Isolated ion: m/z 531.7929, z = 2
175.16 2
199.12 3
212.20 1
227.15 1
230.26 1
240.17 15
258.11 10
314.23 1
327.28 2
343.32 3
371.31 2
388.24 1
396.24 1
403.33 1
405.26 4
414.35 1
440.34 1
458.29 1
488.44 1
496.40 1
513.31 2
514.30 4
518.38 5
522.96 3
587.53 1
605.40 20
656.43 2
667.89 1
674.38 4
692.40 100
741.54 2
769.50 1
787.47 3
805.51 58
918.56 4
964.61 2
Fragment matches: 175.16 is y1 +R, 405.26 is y3 +TE, 518.38 is y4 +L, 605.40 is y5 +S, 692.40 is y6 +S, 805.51 is y7 +I, 918.56 is y8 +I, 258.11 is b3 +GSI, 371.31 is b4 +I, 458.29 is b5 +S, 674.38 is y6-H2O, 787.47 is y7-H2O, 240.17 is b3-H2O, 440.34 is b5-H2O, 343.32 is a4, 522.96 is precursor-H2O^2+
Interpretation: GSIISSLTER, 99%
Modifications: none
Theoretical neutral mass: 1061.5717 Da
Explained intensity: 88%
Neutral mass: 1061.571 Da
Residues the ladder does not order: G1-S2, T8-E9

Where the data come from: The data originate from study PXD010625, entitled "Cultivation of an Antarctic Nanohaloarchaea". Digestion enzyme: trypsin. The data come from Orbitrap Fusion Lumos. Low-resolution MS/MS; allow 0.5 m/z on fragment masses.